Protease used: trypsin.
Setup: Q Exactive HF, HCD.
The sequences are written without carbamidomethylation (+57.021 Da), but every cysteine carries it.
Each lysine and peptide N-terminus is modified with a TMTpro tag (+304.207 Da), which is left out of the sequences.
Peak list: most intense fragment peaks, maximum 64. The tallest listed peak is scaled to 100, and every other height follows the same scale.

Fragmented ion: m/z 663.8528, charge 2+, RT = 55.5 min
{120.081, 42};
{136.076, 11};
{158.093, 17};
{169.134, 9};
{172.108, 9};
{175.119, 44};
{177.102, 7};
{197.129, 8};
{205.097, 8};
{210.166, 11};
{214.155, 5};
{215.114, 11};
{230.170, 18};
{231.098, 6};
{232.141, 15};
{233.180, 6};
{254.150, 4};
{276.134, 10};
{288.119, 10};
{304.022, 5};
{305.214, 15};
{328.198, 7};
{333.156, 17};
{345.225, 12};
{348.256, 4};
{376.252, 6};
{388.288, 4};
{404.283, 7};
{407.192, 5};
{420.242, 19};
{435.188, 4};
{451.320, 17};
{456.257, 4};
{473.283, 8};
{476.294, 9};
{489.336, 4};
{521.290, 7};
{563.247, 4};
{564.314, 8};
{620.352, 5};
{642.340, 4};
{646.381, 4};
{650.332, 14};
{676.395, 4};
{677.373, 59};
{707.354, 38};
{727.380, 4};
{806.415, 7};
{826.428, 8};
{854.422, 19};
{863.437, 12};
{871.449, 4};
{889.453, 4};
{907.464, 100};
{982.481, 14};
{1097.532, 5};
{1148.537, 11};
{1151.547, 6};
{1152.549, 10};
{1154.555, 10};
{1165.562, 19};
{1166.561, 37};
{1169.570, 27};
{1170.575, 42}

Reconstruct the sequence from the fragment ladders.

The 2+ precursor at m/z 663.8528 corresponds to a neutral mass of 1325.691 Da.

Here is the y series, read from the C-terminus and starting from water plus a proton (19.018):
y1 175.119: +156.101 = R
y2 232.141: +57.022 = G
y3 345.225: +113.084 = L/I
y4 473.283: +128.058 = Q
y5 620.352: +147.069 = F
y6 677.373: +57.021 = G
y7 806.415: +129.042 = E
y8 907.464: +101.049 = T
From the last y ion to the intact peptide (MH+): 419.23 = D with the terminal +304.21

The b ladder begins at 1.007 (a proton) and is read from the N-terminus:
b1 420.242: +419.235 = D with the terminal +304.21
b2 521.290: +101.048 = T
b3 650.332: +129.042 = E
b4 707.354: +57.022 = G
b5 854.422: +147.068 = F
b6 982.481: +128.059 = Q
MH+ - H2O - last b ion: 326.21 = a gap (residues unknown)

DTEGFQIGR matches; calculated mass 1325.690 Da. Note that the steps do not separate L from I.

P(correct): 99%
Labelled peaks:
175.119	y1
232.141	y2
345.225	y3
473.283	y4
620.352	y5
677.373	y6
806.415	y7
907.464	y8
420.242	b1
521.290	b2
650.332	b3
707.354	b4
854.422	b5
982.481	b6
158.093	y1-NH3
215.114	y2-NH3
328.198	y3-NH3
456.257	y4-NH3
889.453	y8-H2O
826.428	a5
177.102	internal GF-CO
205.097	internal GF
231.098	internal TE
276.134	internal FQ
288.119	internal TEG
333.156	internal GFQ
435.188	internal TEGF
120.081	F immonium
305.214	intact tag